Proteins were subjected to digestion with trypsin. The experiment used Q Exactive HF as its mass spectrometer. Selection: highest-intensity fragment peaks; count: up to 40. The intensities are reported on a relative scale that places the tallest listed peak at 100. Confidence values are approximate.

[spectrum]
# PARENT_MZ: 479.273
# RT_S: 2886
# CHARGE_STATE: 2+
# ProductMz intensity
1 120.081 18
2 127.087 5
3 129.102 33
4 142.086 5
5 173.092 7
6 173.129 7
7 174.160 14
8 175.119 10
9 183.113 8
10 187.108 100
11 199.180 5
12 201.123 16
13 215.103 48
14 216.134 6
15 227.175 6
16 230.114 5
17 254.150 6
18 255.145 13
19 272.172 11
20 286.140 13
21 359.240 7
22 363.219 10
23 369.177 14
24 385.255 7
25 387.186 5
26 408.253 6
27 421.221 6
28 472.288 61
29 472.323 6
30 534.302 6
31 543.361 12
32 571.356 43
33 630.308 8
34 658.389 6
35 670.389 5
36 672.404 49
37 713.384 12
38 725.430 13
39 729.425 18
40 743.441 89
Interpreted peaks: 175.119 -> y1 +R; 359.240 -> y3 +AL; 472.323 -> y4 +L; 543.361 -> y5 +A; 658.389 -> y6 +D; 729.425 -> y7 +A; 201.123 -> a2
Assignment: EVADALALR
Match probability: 90%
Monoisotopic mass: 956.5291 Da; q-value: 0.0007; Order not fixed by the main ion series: E1-V2, A7-L8